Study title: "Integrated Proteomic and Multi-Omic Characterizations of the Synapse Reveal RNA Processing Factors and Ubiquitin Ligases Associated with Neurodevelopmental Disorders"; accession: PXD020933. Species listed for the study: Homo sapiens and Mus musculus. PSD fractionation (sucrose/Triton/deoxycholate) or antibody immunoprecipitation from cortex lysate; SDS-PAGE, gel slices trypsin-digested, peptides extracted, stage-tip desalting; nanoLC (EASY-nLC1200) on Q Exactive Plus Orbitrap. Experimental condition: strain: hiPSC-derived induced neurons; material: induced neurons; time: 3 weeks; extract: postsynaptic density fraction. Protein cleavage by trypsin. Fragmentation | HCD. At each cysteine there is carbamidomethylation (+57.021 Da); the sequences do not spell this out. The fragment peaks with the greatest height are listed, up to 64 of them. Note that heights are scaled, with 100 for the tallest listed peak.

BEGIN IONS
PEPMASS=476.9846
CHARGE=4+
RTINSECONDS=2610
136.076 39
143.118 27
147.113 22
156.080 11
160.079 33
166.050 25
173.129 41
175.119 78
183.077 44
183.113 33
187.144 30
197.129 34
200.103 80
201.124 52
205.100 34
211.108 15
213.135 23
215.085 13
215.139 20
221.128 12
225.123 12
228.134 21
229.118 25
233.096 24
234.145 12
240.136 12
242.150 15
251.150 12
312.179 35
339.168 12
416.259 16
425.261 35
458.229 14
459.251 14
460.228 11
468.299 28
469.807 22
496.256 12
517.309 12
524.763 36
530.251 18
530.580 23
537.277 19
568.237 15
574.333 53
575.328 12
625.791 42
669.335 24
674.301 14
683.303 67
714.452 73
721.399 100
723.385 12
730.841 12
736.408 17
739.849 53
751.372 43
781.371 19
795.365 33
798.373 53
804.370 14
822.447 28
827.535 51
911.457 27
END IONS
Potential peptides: {"AQVQLDSDHLEEDIHR": "99%"}
Mods: none | Elemental formula: C79H125N25O30 | Share of listed intensity explained: 34% | Backbone bonds with an ion: 11 of 15 | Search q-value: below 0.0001 | Measured neutral mass: 1903.909 Da
Fragment assignments:
175.119  y1
312.179  y2
425.261  y3
213.135  y3^2
669.335  y5
798.373  y6
911.457  y7
524.763  y8^2
625.791  y10^2
683.303  y11^2
739.849  y12^2
200.103  b2
730.841  y12-H2O^2
795.365  y13-NH3^2
183.077  b2-NH3